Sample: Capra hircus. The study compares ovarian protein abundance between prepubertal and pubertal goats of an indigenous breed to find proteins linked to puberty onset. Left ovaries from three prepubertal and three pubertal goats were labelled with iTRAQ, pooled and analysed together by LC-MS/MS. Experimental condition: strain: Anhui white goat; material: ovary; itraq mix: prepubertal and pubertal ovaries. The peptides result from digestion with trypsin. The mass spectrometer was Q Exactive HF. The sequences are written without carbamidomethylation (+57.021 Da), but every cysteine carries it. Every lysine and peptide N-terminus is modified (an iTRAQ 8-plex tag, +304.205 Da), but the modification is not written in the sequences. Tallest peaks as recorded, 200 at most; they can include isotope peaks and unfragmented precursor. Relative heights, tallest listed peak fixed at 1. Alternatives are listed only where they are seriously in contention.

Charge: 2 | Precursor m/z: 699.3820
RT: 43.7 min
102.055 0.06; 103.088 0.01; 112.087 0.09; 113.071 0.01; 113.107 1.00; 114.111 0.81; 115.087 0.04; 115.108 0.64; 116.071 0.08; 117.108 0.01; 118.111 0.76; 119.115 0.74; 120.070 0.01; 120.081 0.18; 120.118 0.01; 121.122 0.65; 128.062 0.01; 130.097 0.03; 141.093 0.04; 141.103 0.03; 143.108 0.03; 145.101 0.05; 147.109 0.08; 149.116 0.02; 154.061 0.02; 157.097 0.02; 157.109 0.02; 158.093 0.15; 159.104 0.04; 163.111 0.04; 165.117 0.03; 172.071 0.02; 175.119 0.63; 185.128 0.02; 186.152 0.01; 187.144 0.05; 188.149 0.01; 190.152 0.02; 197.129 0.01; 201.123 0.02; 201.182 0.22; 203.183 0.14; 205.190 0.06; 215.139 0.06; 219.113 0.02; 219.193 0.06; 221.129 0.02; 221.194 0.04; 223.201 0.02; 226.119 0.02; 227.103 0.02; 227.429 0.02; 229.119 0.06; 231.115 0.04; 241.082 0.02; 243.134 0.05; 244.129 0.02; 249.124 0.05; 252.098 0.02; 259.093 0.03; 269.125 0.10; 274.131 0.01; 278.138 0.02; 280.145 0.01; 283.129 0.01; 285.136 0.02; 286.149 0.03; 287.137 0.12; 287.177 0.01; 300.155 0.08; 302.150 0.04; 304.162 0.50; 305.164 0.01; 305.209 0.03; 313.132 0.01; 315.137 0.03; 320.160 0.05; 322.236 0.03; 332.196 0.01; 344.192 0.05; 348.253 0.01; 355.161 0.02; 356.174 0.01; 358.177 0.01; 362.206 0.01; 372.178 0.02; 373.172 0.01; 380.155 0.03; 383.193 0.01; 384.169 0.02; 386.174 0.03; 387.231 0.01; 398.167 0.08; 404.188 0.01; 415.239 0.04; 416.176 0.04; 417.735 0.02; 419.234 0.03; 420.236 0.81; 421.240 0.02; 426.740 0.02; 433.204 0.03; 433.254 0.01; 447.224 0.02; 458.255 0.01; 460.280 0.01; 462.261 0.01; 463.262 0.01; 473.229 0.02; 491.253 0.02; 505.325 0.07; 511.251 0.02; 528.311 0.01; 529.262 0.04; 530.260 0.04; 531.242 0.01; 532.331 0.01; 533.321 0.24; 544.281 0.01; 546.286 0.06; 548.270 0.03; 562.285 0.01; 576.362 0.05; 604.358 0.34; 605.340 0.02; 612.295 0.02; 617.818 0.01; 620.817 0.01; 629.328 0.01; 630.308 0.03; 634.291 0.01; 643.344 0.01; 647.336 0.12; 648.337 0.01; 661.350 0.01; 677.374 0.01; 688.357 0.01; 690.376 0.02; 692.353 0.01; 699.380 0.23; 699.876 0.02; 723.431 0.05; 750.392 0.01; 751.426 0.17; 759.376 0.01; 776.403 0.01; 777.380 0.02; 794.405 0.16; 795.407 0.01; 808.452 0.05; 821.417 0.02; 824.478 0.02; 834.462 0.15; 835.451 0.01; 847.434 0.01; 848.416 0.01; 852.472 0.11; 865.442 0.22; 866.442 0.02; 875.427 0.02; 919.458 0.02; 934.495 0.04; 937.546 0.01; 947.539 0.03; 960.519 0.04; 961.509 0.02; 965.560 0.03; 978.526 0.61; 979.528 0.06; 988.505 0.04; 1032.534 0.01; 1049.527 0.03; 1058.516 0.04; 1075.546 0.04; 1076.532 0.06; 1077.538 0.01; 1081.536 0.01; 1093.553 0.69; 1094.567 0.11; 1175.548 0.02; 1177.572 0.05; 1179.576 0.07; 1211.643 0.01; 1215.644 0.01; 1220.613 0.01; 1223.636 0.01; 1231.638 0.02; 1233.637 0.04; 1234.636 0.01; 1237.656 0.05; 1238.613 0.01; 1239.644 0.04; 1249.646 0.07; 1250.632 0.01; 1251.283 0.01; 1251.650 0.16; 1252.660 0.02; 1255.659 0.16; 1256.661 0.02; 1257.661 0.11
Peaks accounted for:
Imm-E	102.055
Imm-R-NH3	112.087
tag reporter	113.107
tag reporter	114.111
tag reporter	115.108
tag reporter	117.108
tag reporter	118.111
tag reporter	119.115
tag reporter	120.118
tag reporter	121.122
y1-H2O	157.109
y1-NH3	158.093
y1	175.119
int. LA	185.128
int. TL-CO	187.144
int. TL-CO M+1	188.149
int. TL-H2O	197.129
int. TL	215.139
int. AF	219.113
int. FT-CO	221.129
int. EE-H2O	241.082
int. LE	243.134
int. FT	249.124
int. EE	259.093
y2-H2O	286.149
y2-NH3	287.137
int. AFT-H2O	302.150
y2	304.162
y2 M+1	305.164
int. AFT	320.160
int. LAF	332.196
int. FTL	362.206
int. LEE	372.178
y3-NH3	416.176
b1	420.236
b1 M+1	421.240
y3	433.204
int. FTLE	491.253
a2	505.325
y4-NH3	529.262
b2	533.321
y4	546.286
a3	576.362
b3	604.358
y5-H2O	629.328
y5-NH3	630.308
y5	647.336
y5 M+1	648.337
prec-H2O++	690.376
prec++	699.380
prec++ M+1	699.876
a4	723.431
b4	751.426
y6-H2O	776.403
y6-NH3	777.380
y6	794.405
y6 M+1	795.407
a5	824.478
b5-H2O	834.462
y7-H2O	847.434
y7-NH3	848.416
b5	852.472
y7	865.442
y7 M+1	866.442
b6-H2O	947.539
y8-H2O	960.519
y8-NH3	961.509
b6	965.560
y8	978.526
y8 M+1	979.528
b8	1223.636
Ranked matches:
1. DLAFTLEER (0.99)
Formula: C55[13C]7H100N15[15N]O20
Calculated monoisotopic mass: 1396.7505 Da
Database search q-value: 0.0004
Precursor neutral mass: 1396.749 Da